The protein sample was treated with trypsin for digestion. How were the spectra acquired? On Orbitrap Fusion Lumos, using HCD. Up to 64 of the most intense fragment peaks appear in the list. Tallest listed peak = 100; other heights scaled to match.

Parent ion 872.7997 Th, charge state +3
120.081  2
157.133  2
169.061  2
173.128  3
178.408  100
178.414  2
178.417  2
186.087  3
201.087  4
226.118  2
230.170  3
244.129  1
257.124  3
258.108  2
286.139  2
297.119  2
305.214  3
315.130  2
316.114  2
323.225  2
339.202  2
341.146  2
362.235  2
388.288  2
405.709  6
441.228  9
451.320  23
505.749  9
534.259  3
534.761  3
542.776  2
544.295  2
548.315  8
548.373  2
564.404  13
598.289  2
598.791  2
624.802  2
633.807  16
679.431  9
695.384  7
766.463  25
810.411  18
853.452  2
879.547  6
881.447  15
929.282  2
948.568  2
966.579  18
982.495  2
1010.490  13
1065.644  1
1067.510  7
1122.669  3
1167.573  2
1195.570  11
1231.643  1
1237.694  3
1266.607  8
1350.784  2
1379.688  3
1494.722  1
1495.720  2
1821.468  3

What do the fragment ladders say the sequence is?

Precursor: m/z 872.7997; charge: 3+; neutral mass: 2615.377 Da.

y series, reading in from the C-terminus, initial value water plus a proton (19.018):
y1 451.320: +432.302 = K(+304.21)
y2 564.404: +113.084 = L/I
y3 679.431: +115.027 = D
y4 766.463: +87.032 = S
y5 879.547: +113.084 = L/I
y6 966.579: +87.032 = S
y7 1065.644: +99.065 = V
y8 1122.669: +57.025 = G
y9 1237.694: +115.025 = D
y10 1350.784: +113.090 = L/I
Taking the last y ion from MH+ leaves 1265.60 = an unresolved gap

The b series goes from the N-terminus, and its starting value is a proton (1.007):
b1 362.235: +361.228 = G with the terminal +304.21
b2 548.315: +186.080 = W
b3 695.384: +147.069 = F
b4 810.411: +115.027 = D
b5 881.447: +71.036 = A
b6 1010.490: +129.043 = E
b7 1067.510: +57.020 = G
b8 1195.570: +128.060 = Q
b9 1266.607: +71.037 = A
b10 1379.688: +113.081 = L/I
b11 1494.722: +115.034 = D

Assigned peptide (tmtpro)-GWFDAEGQALDGVSISDLK(tmtpro), theoretical mass 2615.373 Da. Note that the steps do not separate L from I.

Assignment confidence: very high
What each peak is: y4 766.463, y1 451.320, b4 810.411, y6 966.579, b5 881.447, b6 1010.490, y2 564.404, b8 1195.570, y3 679.431, b9 1266.607, b2 548.315, b7 1067.510, b3 695.384, y5 879.547, int. AE 201.087, y8 1122.669, y9 1237.694, int. GQ 186.087, intact tag 305.214, int. GQA 257.124, b10 1379.688, int. EGQ-H2O 297.119, imm. F 120.081, int. LDG 286.139, b11 M+1 1495.720, b1 362.235, int. DAE 316.114, y6-H2O 948.568, y10 1350.784, a8 1167.573, a5 853.452, int. AEG 258.108, int. EGQ 315.130, int. GVS-H2O 226.118, a6 982.495, b11 1494.722, int. GVS 244.129, y7 1065.644